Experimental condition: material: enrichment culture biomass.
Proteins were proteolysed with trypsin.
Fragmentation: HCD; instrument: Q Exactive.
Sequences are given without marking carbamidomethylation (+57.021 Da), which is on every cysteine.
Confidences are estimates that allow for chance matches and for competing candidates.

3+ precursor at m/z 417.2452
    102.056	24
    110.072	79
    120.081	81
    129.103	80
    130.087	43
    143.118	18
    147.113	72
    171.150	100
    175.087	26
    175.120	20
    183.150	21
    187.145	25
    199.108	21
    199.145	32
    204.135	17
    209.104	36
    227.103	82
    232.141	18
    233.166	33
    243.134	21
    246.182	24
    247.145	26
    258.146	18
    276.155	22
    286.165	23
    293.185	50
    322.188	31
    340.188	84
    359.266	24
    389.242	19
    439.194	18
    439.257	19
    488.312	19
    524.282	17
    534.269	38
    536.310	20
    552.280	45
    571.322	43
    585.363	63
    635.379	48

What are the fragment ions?
147.113 -> y1 +K | 246.182 -> y2 +V | 359.266 -> y3 +L | 488.312 -> y4 +E | 585.363 -> y5 +P | 293.185 -> y5^2+ | 322.188 -> b3 +IAH | 552.280 -> b5 +TE | 129.103 -> y1-H2O | 130.087 -> y1-NH3 | 534.269 -> b5-H2O | 524.282 -> a5 | 340.188 -> internal EIP | 439.194 -> internal AHTE | 439.257 -> internal PELV | 102.056 -> immonium E | 110.072 -> immonium H

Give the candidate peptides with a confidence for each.
- IAHTEIPELVK: 0.99

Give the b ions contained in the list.
b3 and b5.

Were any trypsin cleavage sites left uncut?
Missed sites: 0.

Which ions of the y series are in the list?
y1, y2, y3, y4 and y5.

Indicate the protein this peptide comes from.
Trigger factor (tig, Q1PW16, Kuenenia stuttgartiensis), residues 198 to 208.